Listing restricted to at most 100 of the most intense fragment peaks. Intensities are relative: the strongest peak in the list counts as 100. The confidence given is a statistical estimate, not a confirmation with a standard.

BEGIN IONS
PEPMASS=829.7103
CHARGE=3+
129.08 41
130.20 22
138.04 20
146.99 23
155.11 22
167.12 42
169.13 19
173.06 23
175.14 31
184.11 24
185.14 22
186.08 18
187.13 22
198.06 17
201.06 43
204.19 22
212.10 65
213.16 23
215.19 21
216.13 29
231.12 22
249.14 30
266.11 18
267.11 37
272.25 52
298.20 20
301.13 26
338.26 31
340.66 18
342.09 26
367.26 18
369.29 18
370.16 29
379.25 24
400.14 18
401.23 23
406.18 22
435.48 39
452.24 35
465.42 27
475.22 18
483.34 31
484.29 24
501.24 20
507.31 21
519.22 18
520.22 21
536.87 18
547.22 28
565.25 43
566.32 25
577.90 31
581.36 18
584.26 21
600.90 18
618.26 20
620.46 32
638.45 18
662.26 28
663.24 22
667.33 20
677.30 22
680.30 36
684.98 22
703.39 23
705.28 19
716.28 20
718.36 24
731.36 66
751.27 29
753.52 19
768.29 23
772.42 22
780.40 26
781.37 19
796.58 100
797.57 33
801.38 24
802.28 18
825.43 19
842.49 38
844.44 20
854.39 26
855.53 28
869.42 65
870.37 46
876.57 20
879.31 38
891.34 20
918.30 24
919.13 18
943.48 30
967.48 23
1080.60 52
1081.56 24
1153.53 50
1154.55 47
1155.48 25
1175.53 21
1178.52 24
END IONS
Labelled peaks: 146.99: y1 +K; 204.19: y2 +G; 301.13: y3 +P; 581.36: y5 +IS[Phospho]; 870.37: y8 +STT; 967.48: y9 +P; 1178.52: y11 +PN; 267.11: b2 +EH; 338.26: b3 +A; 452.24: b4 +N; 565.25: b5 +I; 680.30: b6 +D; 340.66: b6²⁺; 751.27: b7 +A; 879.31: b8 +Q; 129.08: y1-H2O; 187.13: y2-NH3; 370.16: y4-H3PO4; 483.34: y5-H3PO4; 584.26: y6-H3PO4; 772.42: y8-H3PO4; 1080.60: y11-H3PO4; 855.53: y18-H3PO4²⁺; 249.14: b2-H2O; 547.22: b5-H2O; 662.26: b6-H2O
Best match: EHANIDAQSGSQAPNPSTTIS[Phospho]PGK
How sure: leaning, 65%
Could also be: EHANIDAQSGSQAPNPSTT[Phospho]ISPGK - doubtful, 15%; EHANIDAQSGSQAPNPS[Phospho]TTISPGK - doubtful, 10%
Source protein: NAD-dependent protein deacetylase sirtuin-2 (Sirt2, Q8VDQ8); Organism: Mus musculus; Neutral mass: 2486.109 Da

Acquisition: Species: Mus musculus. The peptides were measured on Orbitrap Fusion Lumos. MS2 resolution: low (0.5 m/z tolerance).